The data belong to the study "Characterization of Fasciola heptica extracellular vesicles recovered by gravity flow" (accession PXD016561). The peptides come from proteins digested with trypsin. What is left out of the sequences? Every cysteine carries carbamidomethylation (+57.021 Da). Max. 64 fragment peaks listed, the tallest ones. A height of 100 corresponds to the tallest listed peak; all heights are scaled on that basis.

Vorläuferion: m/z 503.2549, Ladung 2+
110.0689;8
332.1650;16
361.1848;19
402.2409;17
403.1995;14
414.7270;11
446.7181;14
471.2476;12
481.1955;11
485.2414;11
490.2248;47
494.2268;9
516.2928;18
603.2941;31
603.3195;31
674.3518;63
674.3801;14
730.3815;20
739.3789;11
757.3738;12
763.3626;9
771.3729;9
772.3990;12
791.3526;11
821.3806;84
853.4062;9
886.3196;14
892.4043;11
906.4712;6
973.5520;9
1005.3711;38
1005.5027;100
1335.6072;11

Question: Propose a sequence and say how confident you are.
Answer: LAM[+15.9949]ALEEGR
P(correct): 99%

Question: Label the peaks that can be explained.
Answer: 332.1650 b3 | 361.1848 y3 | 403.1995 b4 | 446.7181 y8^2 | 490.2248 y4 | 516.2928 b5 | 603.3195 y5 | 674.3518 y6 | 821.3806 y7 | 892.4043 y8 | 1005.5027 prec

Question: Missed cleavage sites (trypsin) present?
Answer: No missed sites.

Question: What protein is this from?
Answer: Leucine aminopeptidase (A0A345G0S4), residues 174 to 182 (other genes whose proteins hold it: 2).